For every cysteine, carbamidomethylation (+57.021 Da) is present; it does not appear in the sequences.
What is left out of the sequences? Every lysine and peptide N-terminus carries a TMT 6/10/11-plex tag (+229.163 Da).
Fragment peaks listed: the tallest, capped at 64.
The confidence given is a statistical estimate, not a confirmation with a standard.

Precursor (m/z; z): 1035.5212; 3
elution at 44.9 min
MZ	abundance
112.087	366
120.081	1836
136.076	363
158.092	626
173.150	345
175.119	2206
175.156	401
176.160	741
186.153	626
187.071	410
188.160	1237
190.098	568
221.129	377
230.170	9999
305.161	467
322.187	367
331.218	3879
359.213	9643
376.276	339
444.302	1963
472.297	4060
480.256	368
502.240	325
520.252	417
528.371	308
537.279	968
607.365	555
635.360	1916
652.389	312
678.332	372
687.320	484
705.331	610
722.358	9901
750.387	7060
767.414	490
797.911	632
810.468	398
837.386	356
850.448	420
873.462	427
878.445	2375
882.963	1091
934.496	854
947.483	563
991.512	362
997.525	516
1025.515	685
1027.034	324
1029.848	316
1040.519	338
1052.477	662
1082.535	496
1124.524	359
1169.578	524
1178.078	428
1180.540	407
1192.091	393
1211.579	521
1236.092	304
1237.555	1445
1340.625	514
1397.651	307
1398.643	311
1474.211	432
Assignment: EIYDQFGEEGLKGGAGGTDGQGGTFR
Posterior probability: 0.99
Molecular formula: C129[13C]8H208N34[15N]2O46; Intensity explained: 89%; Cleavages seen: 21 of 25; Protein: DnaJ homolog subfamily B member 4 (Dnajb4, Q9D832); Location: 62-87; Organism: Mus musculus; Precursor neutral mass: 3103.542 Da; Order taken from the database: G16-T18, G20-Q21, G23-T24
What each peak is:
- Imm-R-NH3, 112.087
- Imm-F, 120.081
- Imm-Y, 136.076
- y(1)-NH3, 158.092
- y(1), 175.119
- int(GE), 187.071
- intact tag, 230.170
- y(2)-NH3, 305.161
- y(2), 322.187
- a(1), 331.218
- b(1), 359.213
- a(2), 444.302
- b(2), 472.297
- y(4), 480.256
- y(5)-NH3, 520.252
- int(GLK), 528.371
- y(5), 537.279
- a(3), 607.365
- b(3), 635.360
- y(7)-NH3, 705.331
- y(7), 722.358
- b(4), 750.387
- y(15)++, 797.911
- y(8), 837.386
- a(5), 850.448
- b(5), 878.445
- y(17)++, 882.963
- b(12)++, 934.496
- y(18)++, 947.483
- b(14)++, 991.512
- a(6), 997.525
- b(6), 1025.515
- b(15)++, 1027.034
- parent-NH3+++, 1029.848
- y(20)++, 1040.519
- y(11), 1052.477
- b(7), 1082.535
- y(22)++, 1178.078
- y(13), 1180.540
- b(19)++, 1192.091
- b(8), 1211.579
- y(14), 1237.555
- b(9), 1340.625
- b(10), 1397.651
- b(10) isotope, 1398.643

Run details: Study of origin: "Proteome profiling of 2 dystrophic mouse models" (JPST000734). The sample is from Mus musculus. Recorded for this sample: strain: C57BL/6 background; material: tibialis anterior muscle; health: mixed: healthy and Duchenne muscular dystrophy models; time: 80 weeks of age; multiplexed genotypes: wild type, mdx, mdx52 (3 mice each); fraction: IEF fraction 25. Proteins were proteolysed with trypsin. Setup: Q Exactive, HCD.